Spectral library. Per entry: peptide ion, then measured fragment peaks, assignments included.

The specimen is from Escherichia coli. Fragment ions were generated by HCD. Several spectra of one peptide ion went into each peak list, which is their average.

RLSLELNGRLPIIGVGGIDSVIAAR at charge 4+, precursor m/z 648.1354
<peaks>
183.113; 7%
183.150; 21%
185.165; 10%
200.140; 11%
215.140; 19%
229.118; 19% <int ID>
240.135; 14%
246.157; 14% <y2>
284.161; 13%
317.194; 22% <y3>
343.159; 8% <int GGID>
430.279; 53% <y4>
472.288; 8%
529.348; 17% <y5>
576.846; 12% <b10^2>
599.352; 11% <b5>
616.380; 44% <y6>
667.917; 18%
681.913; 56% <b12^2>
713.394; 8% <y7-H2O>
724.460; 15%
731.405; 89% <y7>
738.460; 26% <b13^2>
766.967; 100% <b14^2>
802.506; 24%
816.504; 25% <b15^2>
844.490; 11% <y8>
845.014; 19% <b16^2>
845.509; 23% <y17-NH3^2>
859.522; 16%
873.525; 72% <b17^2>
901.512; 20% <y9>
958.534; 44% <y10>
987.578; 13% <b19^2>
1022.087; 13% <b20-H2O^2>
</peaks>
How sure: 99%

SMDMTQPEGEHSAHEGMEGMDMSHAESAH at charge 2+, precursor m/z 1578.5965
<peaks>
314.146; 43% <y3>
334.107; 66% <b3>
443.189; 40% <y4>
465.147; 10% <b4>
496.214; 11% <y5-H2O>
514.227; 79% <y5>
548.184; 25% <b5-H2O>
566.195; 27% <b5>
651.284; 58% <y6>
676.241; 28% <b6-H2O>
694.254; 23% <b6>
738.316; 40% <y7>
869.359; 100% <y8>
984.385; 24% <y9>
1172.446; 50% <y11>
1223.470; 11%
1231.971; 33% <y23^2>
1232.475; 82% <y23^2 M+1>
1243.472; 35% <b11>
1287.989; 14%
1301.486; 11% <y12>
1330.506; 24% <b12>
1383.529; 16% <b13-H2O>
1401.540; 32% <b13>
1412.550; 30%
1422.527; 27%
1457.043; 13%
1489.552; 40% <y14>
1490.554; 49% <y14 M+1>
1492.555; 38% <b28-NH3^2>
1501.560; 31%
1510.570; 25%
1538.592; 27% <b14>
1539.603; 35% <b14 M+1>
1570.088; 61% <precursor-NH3^2>
1618.592; 23% <y15>
1619.583; 35% <y15 M+1>
1667.638; 40% <b15>
1668.641; 45% <b15 M+1>
1755.654; 32% <y16>
1756.650; 42% <y16 M+1>
1827.688; 26%
1856.709; 20%
1895.711; 10% <y18-H2O>
1913.714; 28% <y18>
1914.722; 46% <y18 M+1>
1984.748; 14% <b18>
1985.756; 34%
2050.780; 22% <y19>
2051.785; 35% <y19 M+1>
2236.841; 12% <y21>
2237.843; 38%
2287.826; 22% <b21>
2288.835; 60% <b21 M+1>
2462.954; 27% <y23>
2463.948; 48% <y23 M+1>
2464.916; 34% <y23 M+2>
</peaks>
How sure: 99%